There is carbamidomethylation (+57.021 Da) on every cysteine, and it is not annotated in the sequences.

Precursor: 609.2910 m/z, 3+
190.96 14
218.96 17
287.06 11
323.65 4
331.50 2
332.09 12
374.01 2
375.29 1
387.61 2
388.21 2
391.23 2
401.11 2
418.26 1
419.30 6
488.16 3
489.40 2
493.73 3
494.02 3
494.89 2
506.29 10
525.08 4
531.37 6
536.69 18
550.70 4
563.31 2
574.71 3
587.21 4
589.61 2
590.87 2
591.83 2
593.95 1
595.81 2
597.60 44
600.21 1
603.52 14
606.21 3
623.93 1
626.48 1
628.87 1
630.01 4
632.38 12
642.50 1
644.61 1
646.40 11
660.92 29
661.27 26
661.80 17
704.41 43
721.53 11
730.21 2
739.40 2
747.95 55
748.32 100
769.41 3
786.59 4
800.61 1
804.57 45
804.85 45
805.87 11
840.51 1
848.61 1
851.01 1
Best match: AFISSGYNPDKPMENR
Certainty: 99%
PTMs: none | Molecular formula: C79H120N22O26S | Theoretical neutral mass: 1824.8465 Da | Matched intensity: 54% | Order not fixed by the main ion series: A1-F2, P9-K11, P12-E14, N15-R16
Fragment annotation: 646.40 = y5; 494.02 = y8++; 550.70 = y9++; 632.38 = y10++; 660.92 = y11++; 704.41 = y12++; 748.32 = y13++; 804.57 = y14++; 536.69 = y14+++; 218.96 = b2; 332.09 = b3; 419.30 = b4; 506.29 = b5; 563.31 = b6; 590.87 = b11++; 769.41 = b14++; 190.96 = a2; 603.52 = parent-H2O+++

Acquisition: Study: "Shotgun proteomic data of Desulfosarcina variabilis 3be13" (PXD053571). The biological material was derived from Desulfosarcina variabilis str. Montpellier. Conditions of this sample: strain: 3be13; material: cell pellet. The peptides come from proteins digested with trypsin. These spectra were measured on Bruker Daltonics amaZon series. Low-resolution MS/MS; allow 0.5 m/z on fragment masses.